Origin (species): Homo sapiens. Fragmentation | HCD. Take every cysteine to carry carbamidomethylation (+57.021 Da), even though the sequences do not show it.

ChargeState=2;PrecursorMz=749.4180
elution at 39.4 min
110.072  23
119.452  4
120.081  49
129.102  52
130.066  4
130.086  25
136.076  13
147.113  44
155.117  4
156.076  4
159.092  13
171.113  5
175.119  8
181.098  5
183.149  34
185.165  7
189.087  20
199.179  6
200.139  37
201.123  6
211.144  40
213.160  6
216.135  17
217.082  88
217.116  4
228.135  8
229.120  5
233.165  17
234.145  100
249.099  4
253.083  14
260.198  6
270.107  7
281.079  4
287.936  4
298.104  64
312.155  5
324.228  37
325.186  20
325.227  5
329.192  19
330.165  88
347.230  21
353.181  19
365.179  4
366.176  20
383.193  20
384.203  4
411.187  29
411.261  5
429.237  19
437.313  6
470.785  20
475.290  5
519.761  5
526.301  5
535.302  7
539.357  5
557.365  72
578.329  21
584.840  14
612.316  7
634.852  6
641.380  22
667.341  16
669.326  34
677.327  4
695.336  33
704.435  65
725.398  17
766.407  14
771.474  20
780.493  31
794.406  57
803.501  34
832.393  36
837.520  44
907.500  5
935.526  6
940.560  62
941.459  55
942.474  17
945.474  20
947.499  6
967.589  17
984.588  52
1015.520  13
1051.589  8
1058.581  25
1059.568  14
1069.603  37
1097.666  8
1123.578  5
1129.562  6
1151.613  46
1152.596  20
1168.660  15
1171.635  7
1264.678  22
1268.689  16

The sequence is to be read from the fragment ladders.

With m/z 749.4180 and charge 2+, the precursor has a neutral mass of 1496.821 Da.

y fragments, read from the C-terminus, starting with one water and one proton (19.018):
y1 147.113: +128.095 = K
y2 234.145: +87.032 = S
y3 347.230: +113.085 = L/I
y5 557.365: +210.135 = a mass that would fit L/I + P
y6 704.435: +147.070 = F
y7 803.501: +99.066 = V
y8 940.560: +137.059 = H
y9 1069.603: +129.043 = E
y10 1168.660: +99.057 = V
What is left from the last y ion to MH+: 329.17 = residues not identified by this step

The b-ion series, read from the N-terminus, with a start of 1.007 (one proton):
b2 217.082: +216.075 = a mass that would fit D + T, or E + S
b3 330.165: +113.083 = L/I
b4 429.237: +99.072 = V
b6 695.336: +266.099 = a mass that would fit E + H
b7 794.406: +99.070 = V
b? 1151.613: +357.207 = residues not identified by this step
b? 1264.678: +113.065 = L/I
MH+ less water exceeds the last b ion by 215.14, corresponding to a mass that would fit K + S

That gives <216.075>LVEHVF<210.135>LSK; these steps do not settle the rest. L = Leu or Ile.

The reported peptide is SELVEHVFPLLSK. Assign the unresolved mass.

SE weighs 216.075, for the gap of 216.075.
PL weighs 210.137, for the gap of 210.135.
Calculated mass 1496.824 Da; observed 1496.821 Da.

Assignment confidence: 99%
Fragment matches: 110.072: imm(H), 120.081: imm(F), 129.102: y1-H2O, 130.086: y1-NH3, 147.113: y1, 183.149: int. PL-CO, 185.165: int. LV-CO, 189.087: a2, 201.123: int. LS, 211.144: int. PL, 213.160: int. LV, 216.135: y2-H2O, 217.082: b2, 217.116: y2-NH3, 229.120: int. VE, 234.145: y2, 312.155: b3-H2O, 324.228: int. PLL, 330.165: b3, 347.230: y3, 366.176: int. VEH, 384.203: int. HVF, 411.261: int. PLLS, 429.237: b4, 470.785: y8²⁺, 519.761: b9²⁺, 526.301: y9-H2O²⁺, 535.302: y9²⁺, 539.357: y5-H2O, 557.365: y5, 584.840: y10²⁺, 641.380: y11²⁺, 667.341: a6, 677.327: b6-H2O, 695.336: b6, 704.435: y6, 766.407: a7, 794.406: b7, 803.501: y7, 940.560: y8, 1051.589: y9-H2O, 1069.603: y9, 1151.613: b10, 1168.660: y10, 1264.678: b11